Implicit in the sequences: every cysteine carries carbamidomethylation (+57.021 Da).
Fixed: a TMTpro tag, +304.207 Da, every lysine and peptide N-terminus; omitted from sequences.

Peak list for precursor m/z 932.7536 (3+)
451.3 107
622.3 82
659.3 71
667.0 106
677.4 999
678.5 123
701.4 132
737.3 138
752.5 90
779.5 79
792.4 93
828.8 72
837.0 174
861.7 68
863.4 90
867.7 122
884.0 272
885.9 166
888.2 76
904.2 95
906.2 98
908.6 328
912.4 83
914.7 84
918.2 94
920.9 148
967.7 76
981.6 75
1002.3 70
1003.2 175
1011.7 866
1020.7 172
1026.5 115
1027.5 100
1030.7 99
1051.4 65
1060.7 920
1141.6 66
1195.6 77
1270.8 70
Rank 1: MADDAYSHHS(ph)GVDYADPEK - very likely, 95%
Theoretical neutral mass: 2795.2395 Da; Explained intensity: 74%; Bonds covered: 10 of 18; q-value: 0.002; Observed mass: 2795.239 Da; Specificity: one end was not made by the enzyme; Residues the ladder does not order: M1-D3, A5-H8, S10-V12, P17-E18
Explained peaks:
y1: 451.3
b3: 622.3
y3-18: 659.3
b9(2+): 667.0
y3: 677.4
y3 M+1: 678.5
b10-98(2+): 701.4
b4: 737.3
y11-98(2+): 752.5
b12-98(2+): 779.5
y4: 792.4
b12(2+): 828.8
b13-98(2+): 837.0
y5: 863.4
b13(2+): 885.9
b14-98(2+): 918.2
b14(2+): 967.7
y15-98(2+): 981.6
b15(2+): 1003.2
b16-98(2+): 1011.7
y6: 1026.5
y15(2+): 1030.7
b16-18(2+): 1051.4
b16(2+): 1060.7
y7: 1141.6
b8: 1195.6

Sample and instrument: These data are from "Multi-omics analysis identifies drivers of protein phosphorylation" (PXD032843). The origin of the sample is Mus musculus. Recorded for this sample: strain: Collaborative Cross strains (mixed in multiplex); material: kidney; treatment: fasted 6 hours; extract: Fe-NTA phosphopeptide enrichment; multiplexed samples: male and female mice of 58 Collaborative Cross strains plus pooled reference. Digestion was done with trypsin. Fragmentation by CID. Fragments were measured at unit resolution, so match them within 0.5 m/z.